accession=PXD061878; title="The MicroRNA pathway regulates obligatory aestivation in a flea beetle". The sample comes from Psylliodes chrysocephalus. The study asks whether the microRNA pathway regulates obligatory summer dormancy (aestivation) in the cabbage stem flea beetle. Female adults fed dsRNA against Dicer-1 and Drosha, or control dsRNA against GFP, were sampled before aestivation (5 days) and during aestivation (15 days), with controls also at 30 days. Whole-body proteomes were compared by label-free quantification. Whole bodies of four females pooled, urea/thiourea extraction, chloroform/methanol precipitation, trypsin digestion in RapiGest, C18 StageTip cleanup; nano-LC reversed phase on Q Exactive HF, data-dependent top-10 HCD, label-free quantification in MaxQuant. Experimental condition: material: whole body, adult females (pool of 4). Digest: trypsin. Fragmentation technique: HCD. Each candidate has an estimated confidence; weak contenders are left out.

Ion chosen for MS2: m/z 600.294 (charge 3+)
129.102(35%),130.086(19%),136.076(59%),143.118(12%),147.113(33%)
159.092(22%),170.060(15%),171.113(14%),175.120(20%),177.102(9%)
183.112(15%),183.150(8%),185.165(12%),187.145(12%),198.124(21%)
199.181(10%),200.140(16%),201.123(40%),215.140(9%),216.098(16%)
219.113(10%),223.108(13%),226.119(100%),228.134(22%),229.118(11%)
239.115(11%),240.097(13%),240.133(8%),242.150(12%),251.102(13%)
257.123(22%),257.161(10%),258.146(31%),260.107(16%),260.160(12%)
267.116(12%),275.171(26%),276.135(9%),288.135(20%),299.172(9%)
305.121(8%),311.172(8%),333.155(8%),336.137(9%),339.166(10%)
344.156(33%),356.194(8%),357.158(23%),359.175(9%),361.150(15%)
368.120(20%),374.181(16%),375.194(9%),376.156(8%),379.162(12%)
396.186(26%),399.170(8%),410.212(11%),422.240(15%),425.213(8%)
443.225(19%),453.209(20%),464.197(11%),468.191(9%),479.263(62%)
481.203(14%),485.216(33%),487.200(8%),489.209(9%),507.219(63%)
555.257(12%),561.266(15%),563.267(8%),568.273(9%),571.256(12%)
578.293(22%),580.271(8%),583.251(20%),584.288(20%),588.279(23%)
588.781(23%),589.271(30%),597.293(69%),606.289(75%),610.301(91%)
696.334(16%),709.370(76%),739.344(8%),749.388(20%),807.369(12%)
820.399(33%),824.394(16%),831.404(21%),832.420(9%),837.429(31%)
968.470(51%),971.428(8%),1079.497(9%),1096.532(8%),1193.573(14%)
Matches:
1. YSQQVPQMQVMGFQK	99%
PTMs: none; Formula: C79H123N21O23S2; Monoisotopic mass: 1797.8542 Da; Intensity explained: 67%; Bond coverage: 13 of 14; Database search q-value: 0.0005; Protein: Uncharacterized protein (PSYICH_LOCUS1754, A0A9P0CJC7); Protein positions: 279-293; Species: Psylliodes chrysocephalus; Measured neutral mass: 1797.860 Da; Order not fixed by the main ion series: Y1-S2
Peak annotations: y1-H2O (129.10); y1-NH3 (130.09); Y immonium (136.08); y1 (147.11); internal PQ-CO (198.12); internal QV-CO (200.14); internal SQ (216.10); a2 (223.11); internal PQ (226.12); internal QV (228.13); y4^2 (240.13); b2 (251.10); internal QQ (257.12); y2-H2O (257.16); y2-NH3 (258.15); internal QM (260.11); y2 (275.17); internal FQ (276.14); internal VMG (288.14); internal GFQ (333.16); internal MGF (336.14); internal SQQ (344.16); internal QQV (356.19); internal PQM (357.16); internal MQV (359.18); b3-H2O (361.15); b3 (379.16); y3 (422.24); internal SQQV (443.23); internal MGFQ (464.20); y4 (479.26); internal PQMQ (485.22); b4-H2O (489.21); b4 (507.22); a5 (578.29); internal PQMQV (584.29); b5-H2O (588.28); y10-NH3^2 (588.78); y10^2 (597.29); b5 (606.29); y5 (610.30); y6 (709.37); y7-NH3 (820.40); b7 (831.40); y7 (837.43); y8 (968.47); y9-NH3 (1079.50); y9 (1096.53); y10 (1193.57)